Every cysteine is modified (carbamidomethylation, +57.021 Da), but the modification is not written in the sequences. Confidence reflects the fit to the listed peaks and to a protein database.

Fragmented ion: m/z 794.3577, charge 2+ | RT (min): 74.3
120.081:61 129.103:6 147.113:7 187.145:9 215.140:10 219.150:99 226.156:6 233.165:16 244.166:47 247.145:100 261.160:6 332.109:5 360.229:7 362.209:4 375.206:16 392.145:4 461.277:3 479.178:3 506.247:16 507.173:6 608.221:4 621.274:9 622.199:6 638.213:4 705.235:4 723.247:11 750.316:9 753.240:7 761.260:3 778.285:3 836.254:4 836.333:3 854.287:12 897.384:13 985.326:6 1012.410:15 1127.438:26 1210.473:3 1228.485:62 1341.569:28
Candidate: VFITDN(deam)FEDMMPK [confident, 99%]
PTMs: deamidation on N6; Elemental formula: C71H106N14O23S2; Calculated mass: 1586.6997 Da; Order not shown by the fragments: V1-F2
Identified fragments: 120.081 immonium F; 129.103 y1-H2O; 147.113 y1; 187.145 int. IT-CO; 215.140 int. IT; 219.150 a2; 226.156 y2-H2O; 233.165 int. FI-CO; 244.166 y2; 247.145 b2; 261.160 int. FI; 332.109 int. TDN(deam); 360.229 b3; 362.209 int. FIT; 375.206 y3; 392.145 int. N(deam)FE; 461.277 b4; 479.178 int. TDN(deam)F; 506.247 y4; 507.173 int. DN(deam)FE; 621.274 y5; 750.316 y6; 897.384 y7; 1012.410 y8; 1127.438 y9; 1210.473 y10-H2O; 1228.485 y10; 1341.569 y11

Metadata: Peptides were produced with trypsin as the protease. Instrument used: Q Exactive HF.